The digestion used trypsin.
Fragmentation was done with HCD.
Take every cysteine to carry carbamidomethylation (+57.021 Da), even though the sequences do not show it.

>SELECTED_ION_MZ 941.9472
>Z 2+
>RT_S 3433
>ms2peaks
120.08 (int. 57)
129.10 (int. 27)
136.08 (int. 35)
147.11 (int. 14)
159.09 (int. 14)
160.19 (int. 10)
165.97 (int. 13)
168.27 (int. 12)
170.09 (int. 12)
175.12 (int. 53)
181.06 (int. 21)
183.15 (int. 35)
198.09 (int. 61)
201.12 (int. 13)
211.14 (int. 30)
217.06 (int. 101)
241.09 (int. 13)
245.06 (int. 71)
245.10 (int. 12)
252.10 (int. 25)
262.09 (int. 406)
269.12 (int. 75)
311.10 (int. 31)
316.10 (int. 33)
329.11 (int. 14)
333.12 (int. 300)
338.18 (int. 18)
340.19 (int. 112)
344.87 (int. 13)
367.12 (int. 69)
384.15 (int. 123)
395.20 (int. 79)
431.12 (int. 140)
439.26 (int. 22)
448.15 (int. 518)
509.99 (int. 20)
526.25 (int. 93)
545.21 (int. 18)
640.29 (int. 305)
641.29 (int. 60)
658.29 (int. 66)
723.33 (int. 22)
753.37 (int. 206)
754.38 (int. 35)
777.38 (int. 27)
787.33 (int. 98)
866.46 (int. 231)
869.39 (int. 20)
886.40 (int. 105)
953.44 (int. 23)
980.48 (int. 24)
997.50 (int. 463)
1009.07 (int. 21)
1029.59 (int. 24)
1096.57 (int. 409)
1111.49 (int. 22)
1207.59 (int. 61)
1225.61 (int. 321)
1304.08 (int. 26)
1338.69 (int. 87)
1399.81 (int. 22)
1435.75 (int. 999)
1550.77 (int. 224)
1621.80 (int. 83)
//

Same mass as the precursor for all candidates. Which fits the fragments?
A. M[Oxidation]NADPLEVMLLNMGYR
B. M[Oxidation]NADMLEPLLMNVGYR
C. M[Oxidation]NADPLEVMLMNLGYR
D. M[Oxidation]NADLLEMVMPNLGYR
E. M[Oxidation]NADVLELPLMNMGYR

Answer: A

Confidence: almost certain, 99%
Fragment annotation:
- y12, 1435.75
- b4, 448.15
- y8, 997.50
- y9, 1096.57
- b2, 262.09
- y10, 1225.61
- y5, 640.29
- b3, 333.12
- y7, 866.46
- y13, 1550.77
- y6, 753.37
- b4-NH3, 431.12
- b4-CH4SO, 384.15
- internal PLE, 340.19
- b8, 886.40
- b7, 787.33
- y4, 526.25
- y11, 1338.69
- y14, 1621.80
- y3, 395.20
- b3-CH4SO, 269.12
- b2-NH3, 245.06
- b6, 658.29
- b2-CH4SO, 198.09
- y10-H2O, 1207.59
- y1, 175.12
- immonium Y, 136.08
- internal PL-CO, 183.15
- b3-NH3, 316.10
- internal PL, 211.14
- y8-NH3, 980.48
- b9-CH4SO, 953.44
- b7-CH4SO, 723.33
- internal PLEV, 439.26
- y2, 338.18
- b5, 545.21